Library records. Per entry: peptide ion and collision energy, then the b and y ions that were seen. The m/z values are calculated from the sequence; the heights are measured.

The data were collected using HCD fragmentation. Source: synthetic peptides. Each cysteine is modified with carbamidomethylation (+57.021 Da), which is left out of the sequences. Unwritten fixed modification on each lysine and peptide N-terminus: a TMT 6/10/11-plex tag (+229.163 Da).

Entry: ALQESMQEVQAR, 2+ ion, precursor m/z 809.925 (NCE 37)
175.119 59 y1
246.156 14 y2
301.207 100 b1
374.215 13 y3
414.291 54 b2
473.283 44 y4
539.253 1 y9++
542.350 44 b3
602.326 10 y5
671.393 48 b4
730.384 14 y6
758.425 58 b5
861.425 19 y7
889.465 33 b6
948.457 54 y8
1017.524 31 b7
1077.499 34 y9
1146.566 47 b8
1205.558 38 y10
1245.635 14 b9
1318.642 43 y11
1373.693 6 b10

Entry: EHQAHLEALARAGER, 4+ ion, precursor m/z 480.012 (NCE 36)
175.119 27 y1
248.639 8 b2++
312.669 36 b3++
348.187 10 b4++
359.213 26 b1
361.183 6 y3
408.227 29 y11+++
416.717 24 b5++
422.243 27 y8++
431.906 4 y12+++
432.220 20 y4
486.765 63 y9++
496.272 65 b2
520.278 6 y14+++
537.780 13 b7++
543.307 100 y10++
573.299 17 b8++
588.321 7 y5
611.836 58 y11++
624.330 47 b3
647.355 35 y12++
695.367 52 b4
711.384 10 y13++
832.426 5 b5

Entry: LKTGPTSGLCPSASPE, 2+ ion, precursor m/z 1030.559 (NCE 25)
245.113 27 y2
332.145 9 y3
343.254 2 b1
587.267 26 y6
657.413 3 b9++
700.512 2 b2
737.429 24 b10++
747.298 6 y7
785.955 1 b11++
801.560 2 b3
829.471 12 b12++
858.581 1 b4
864.990 36 b13++
908.506 100 b14++
957.032 1 b15++
1056.682 1 b6
1143.714 1 b7
1313.819 3 b9
1473.850 4 b10

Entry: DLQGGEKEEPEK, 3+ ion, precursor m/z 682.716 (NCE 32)
301.689 2 y3++
345.197 29 b1
376.276 22 y1
458.281 14 b2
586.340 17 b3
593.845 17 b7++
602.371 65 y3
609.361 28 y6++
643.361 4 b4
658.367 39 b8++
673.882 6 y7++
700.383 4 b5
702.393 9 y8++
722.888 100 b9++
730.904 32 y9++
731.414 35 y4
771.414 3 b10++
794.933 24 y10++
829.425 14 b6
835.935 21 b11++
851.475 32 y11++
860.456 9 y5
1315.726 2 b8
1444.768 2 b9

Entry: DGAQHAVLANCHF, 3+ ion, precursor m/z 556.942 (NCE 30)
166.086 3 y1
303.145 16 y2
345.197 5 b1
369.690 94 b5++
402.219 2 b2
405.209 100 b6++
454.743 44 b7++
463.176 7 y3
473.256 10 b3
511.285 21 b8++
534.756 10 y9++
546.804 13 b9++
577.219 9 y4
601.314 57 b4
603.825 14 b10++
648.256 17 y5
683.840 15 b11++
738.373 3 b5
761.340 26 y6
860.408 27 y7
908.479 2 b7
931.445 17 y8

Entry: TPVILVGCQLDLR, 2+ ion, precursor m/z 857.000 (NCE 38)
175.119 17 y1
288.203 100 y2
331.218 61 b1
403.230 3 y3
516.314 1 y4
527.339 13 b3
640.423 15 b4
644.373 2 y5
753.507 12 b5
804.403 1 y6
852.576 6 b6
861.425 9 y7
909.597 2 b7
960.493 7 y8
1069.628 1 b8
1073.577 7 y9
1186.661 5 y10
1285.730 2 y11
1382.782 24 y12
1425.797 3 b11

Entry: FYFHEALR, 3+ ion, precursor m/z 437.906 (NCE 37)
175.119 66 y1
288.203 7 y2
313.174 23 y5++
359.240 38 y3
377.239 83 b1
412.718 6 b4++
468.240 2 y7++
477.240 6 b5++
488.283 84 y4
512.758 2 b6++
540.302 100 b2
625.342 28 y5
687.370 57 b3
772.410 7 y6
935.473 5 y7

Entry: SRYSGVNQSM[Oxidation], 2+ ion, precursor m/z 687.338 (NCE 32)
166.053 33 y1
253.085 41 y2
317.202 4 b1
381.144 3 y3
390.714 4 b5++
440.248 4 b6++
473.303 9 b2
495.187 7 y4
497.269 25 b7++
561.299 81 b8++
604.815 100 b9++
723.399 7 b4
780.420 5 b5
879.489 34 b6
993.531 41 b7
1057.473 2 y9
1121.590 31 b8
1208.622 14 b9

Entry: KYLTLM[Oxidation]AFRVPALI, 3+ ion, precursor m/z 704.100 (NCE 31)
132.102 35 y1
245.186 40 y2
294.218 21 b1++
375.749 35 b2++
413.276 37 y4
432.291 98 b3++
482.815 85 b4++
539.357 100 b5++
612.875 46 b6++
648.393 31 b7++
668.445 21 y6
721.928 6 b8++
799.978 17 b9++
815.514 19 y7
849.513 25 b10++
886.551 31 y8
933.557 54 b12++
990.099 40 b13++
1033.586 15 y9
1247.718 15 y11

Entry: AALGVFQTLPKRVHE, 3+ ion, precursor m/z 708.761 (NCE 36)
148.060 30 y1
285.119 47 y2
301.207 38 b1
372.244 40 b2
485.328 34 b3
497.803 22 y6++
542.350 49 b4
554.345 13 y7++
604.869 8 y8++
641.418 100 b5
668.899 9 y9++
742.433 11 y10++
788.487 42 b6
820.478 27 y12++
871.048 10 b12++
877.020 21 y13++
912.538 33 y14++
994.600 39 y6
1017.593 12 b8
1107.684 14 y7
1208.731 10 y8

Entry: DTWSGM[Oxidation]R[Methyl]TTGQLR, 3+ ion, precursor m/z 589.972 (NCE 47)
175.119 100 y1
288.203 12 y2
345.197 64 b1
416.262 5 y3
423.251 10 y7++
446.245 52 b2
473.283 50 y4
574.331 64 y5
632.324 22 b3
675.378 46 y6
719.356 17 b4
776.378 23 b5

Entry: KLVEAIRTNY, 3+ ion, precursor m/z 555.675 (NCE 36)
182.081 9 y1
294.218 30 b1++
296.124 3 y2
350.760 34 b2++
397.172 2 y3
400.294 31 b3++
464.815 58 b4++
500.334 100 b5++
553.273 5 y4
556.876 47 b6++
587.428 4 b1
666.357 7 y5
700.512 3 b2
737.394 27 y6
866.437 41 y7
928.623 4 b4
965.505 24 y8
999.660 4 b5
1078.589 24 y9
1112.744 2 b6

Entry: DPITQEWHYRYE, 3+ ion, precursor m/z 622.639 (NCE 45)
148.060 3 y1
311.124 6 y2
345.197 100 b1
384.177 6 y5++
442.250 49 b2
467.225 8 y3
555.334 29 b3
630.288 23 y4
656.382 7 b4
767.347 16 y5
784.440 6 b5
913.483 5 b6
953.426 8 y6
1082.469 3 y7